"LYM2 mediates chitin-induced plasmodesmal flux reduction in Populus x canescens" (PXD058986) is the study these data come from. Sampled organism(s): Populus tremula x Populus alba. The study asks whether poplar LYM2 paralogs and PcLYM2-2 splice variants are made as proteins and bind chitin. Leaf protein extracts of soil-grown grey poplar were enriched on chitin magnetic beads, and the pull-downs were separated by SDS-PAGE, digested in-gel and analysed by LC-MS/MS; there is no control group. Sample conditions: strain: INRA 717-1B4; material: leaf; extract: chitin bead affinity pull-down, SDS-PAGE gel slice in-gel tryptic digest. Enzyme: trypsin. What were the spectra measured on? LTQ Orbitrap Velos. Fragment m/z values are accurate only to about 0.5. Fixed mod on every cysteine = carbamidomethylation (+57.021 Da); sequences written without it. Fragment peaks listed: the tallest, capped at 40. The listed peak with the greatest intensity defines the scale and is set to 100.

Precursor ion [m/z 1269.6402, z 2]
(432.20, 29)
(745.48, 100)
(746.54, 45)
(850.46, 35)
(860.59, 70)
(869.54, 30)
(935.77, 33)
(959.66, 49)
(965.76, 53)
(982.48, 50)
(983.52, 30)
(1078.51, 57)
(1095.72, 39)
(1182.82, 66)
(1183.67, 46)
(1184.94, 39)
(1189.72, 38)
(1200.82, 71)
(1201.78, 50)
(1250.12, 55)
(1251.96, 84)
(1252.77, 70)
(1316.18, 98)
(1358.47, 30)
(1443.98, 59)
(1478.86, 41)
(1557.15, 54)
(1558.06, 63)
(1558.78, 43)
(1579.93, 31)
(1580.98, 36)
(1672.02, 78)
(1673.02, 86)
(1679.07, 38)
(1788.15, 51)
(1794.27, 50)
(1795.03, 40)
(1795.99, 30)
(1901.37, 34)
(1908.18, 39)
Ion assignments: 432.20 is y4, 745.48 is y7, 746.54 is y7 isotope, 850.46 is b7-NH3, 860.59 is y8, 959.66 is y9, 982.48 is b8, 983.52 is b8 isotope, 1095.72 is b9, 1200.82 is y11, 1201.78 is y11 isotope, 1443.98 is y13, 1557.15 is y14, 1558.06 is y14 isotope, 1579.93 is b13, 1580.98 is b13 isotope, 1672.02 is y15, 1673.02 is y15 isotope, 1679.07 is b14
Suggested sequence: PYYNTIDDLKDQIVDLTVGNNK (90%)
Formula: C112H176N28O39 | Theoretical neutral mass: 2537.2649 Da | Precursor mass error: +0.4 ppm | Share of listed intensity explained: 50% | Bond coverage: 8 of 21 | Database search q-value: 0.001 | Protein: Keratin, type I cytoskeletal 9 (KRT9, P35527) | Measured neutral mass: 2537.266 Da